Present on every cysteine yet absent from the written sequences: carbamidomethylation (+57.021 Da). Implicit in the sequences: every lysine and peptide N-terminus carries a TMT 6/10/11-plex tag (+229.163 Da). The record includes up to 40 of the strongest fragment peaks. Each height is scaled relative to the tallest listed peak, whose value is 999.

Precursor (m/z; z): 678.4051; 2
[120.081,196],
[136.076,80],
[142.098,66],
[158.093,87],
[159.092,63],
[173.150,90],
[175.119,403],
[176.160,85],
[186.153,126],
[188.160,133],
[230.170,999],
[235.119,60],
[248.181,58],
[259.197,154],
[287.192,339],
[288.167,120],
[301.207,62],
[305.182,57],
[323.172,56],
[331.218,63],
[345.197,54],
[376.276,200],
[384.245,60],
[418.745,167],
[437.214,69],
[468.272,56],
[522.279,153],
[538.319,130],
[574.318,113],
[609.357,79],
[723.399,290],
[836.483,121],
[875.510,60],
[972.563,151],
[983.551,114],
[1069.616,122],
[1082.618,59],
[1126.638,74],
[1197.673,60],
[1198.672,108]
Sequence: GPPGANLFVVR
Estimated probability: 0.99
Mods: only the fixed ones; Bonds covered: 10 of 10; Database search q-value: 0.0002; Precursor neutral mass: 1354.796 Da; Residues the ladder does not order: none
Peak identities: 120.081 (Imm-F) | 158.093 (y1-NH3) | 175.119 (y1) | 230.170 (tag ion) | 259.197 (a1) | 287.192 (b1) | 323.172 (internal PPGA) | 384.245 (b2) | 437.214 (internal PPGAN) | 538.319 (b4) | 609.357 (b5) | 723.399 (b6) | 836.483 (b7) | 875.510 (y8) | 972.563 (y9) | 983.551 (b8) | 1069.616 (y10) | 1082.618 (b9)

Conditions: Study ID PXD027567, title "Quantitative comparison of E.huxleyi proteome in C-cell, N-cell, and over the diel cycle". Source organism: Emiliania huxleyi. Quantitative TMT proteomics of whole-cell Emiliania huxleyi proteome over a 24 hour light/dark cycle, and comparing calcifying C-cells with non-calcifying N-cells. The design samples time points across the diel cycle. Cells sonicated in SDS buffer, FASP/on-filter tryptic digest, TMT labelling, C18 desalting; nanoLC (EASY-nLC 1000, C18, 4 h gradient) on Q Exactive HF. Enzyme used for proteolysis: trypsin. Peptides were fragmented with HCD and the spectra were recorded on Q Exactive HF.